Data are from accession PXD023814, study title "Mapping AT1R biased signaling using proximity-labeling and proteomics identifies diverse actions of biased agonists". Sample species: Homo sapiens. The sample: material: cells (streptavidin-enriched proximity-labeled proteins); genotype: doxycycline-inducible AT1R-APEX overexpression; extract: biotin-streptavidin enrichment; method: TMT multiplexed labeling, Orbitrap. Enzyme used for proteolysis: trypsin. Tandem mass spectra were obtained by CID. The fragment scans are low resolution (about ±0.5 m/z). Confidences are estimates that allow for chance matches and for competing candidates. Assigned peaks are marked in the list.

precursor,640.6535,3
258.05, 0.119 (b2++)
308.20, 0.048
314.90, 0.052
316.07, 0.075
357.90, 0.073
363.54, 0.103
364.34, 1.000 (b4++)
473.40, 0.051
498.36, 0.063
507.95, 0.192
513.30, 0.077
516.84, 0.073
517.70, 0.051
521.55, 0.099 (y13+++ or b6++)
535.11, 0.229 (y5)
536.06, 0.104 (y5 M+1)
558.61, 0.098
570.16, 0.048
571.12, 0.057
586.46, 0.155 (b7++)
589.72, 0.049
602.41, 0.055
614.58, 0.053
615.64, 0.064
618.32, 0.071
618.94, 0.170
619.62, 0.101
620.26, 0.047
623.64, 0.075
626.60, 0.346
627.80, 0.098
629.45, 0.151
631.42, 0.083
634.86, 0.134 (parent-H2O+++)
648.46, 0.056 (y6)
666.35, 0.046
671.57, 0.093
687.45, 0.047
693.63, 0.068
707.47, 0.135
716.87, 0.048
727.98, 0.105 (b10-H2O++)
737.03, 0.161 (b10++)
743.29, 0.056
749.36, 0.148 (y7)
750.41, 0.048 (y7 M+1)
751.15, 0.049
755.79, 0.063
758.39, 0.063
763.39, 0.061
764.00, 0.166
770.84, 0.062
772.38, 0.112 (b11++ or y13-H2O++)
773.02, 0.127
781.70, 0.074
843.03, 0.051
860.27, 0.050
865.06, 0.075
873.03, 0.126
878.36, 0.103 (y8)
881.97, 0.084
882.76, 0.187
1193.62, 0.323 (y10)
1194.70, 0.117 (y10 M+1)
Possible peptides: {"(tmt)-ERPDWEETLSAMAR": "confident"}
Chemical formula: C79[13C]4H131N22[15N]O27S
Mass error: -1.2 ppm
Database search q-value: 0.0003
Protein: Rho GTPase-activating protein 32 (ARHGAP32, A7KAX9)
Protein positions: 64-77
Residues whose order the peaks leave open: E1-R2, P3-D4, W5-E6, A11-R14